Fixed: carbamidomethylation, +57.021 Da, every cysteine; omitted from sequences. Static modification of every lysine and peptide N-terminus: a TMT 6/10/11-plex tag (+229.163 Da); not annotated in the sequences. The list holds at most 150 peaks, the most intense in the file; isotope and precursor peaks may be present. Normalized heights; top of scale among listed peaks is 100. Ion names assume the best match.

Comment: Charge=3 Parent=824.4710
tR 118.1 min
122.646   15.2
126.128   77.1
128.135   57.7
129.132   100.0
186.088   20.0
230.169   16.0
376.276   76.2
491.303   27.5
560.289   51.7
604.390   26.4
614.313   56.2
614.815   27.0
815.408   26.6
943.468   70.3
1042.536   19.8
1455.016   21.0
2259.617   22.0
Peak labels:
376.276  y1 +K
491.303  y2 +D
604.390  y3 +L
560.289  b4
815.408  b7 +PTG
943.468  b8 +Q
1042.536  b9 +V
186.088  internal-GQ
230.169  whole tag
126.128  reporter
128.135  reporter
129.132  reporter
Suggested sequence: DGASPTGQVNAITVLTLLDK
How sure: high, 90%
PTMs: only the fixed ones; Monoisotopic mass: 2470.4048 Da; Error: -5.5 ppm; Intensity explained: 80%; Order taken from the database: D1-S4, P5-G7, N10-L17

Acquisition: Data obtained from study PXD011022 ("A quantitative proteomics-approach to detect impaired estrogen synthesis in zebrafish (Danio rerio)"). The sample was taken from Danio rerio. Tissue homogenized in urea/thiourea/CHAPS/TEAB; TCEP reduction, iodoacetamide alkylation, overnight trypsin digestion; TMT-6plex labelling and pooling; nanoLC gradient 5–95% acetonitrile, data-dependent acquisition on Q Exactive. The sample: material: testis; time: 21 days exposure. Protein cleavage by trypsin. Instrument used: Q Exactive.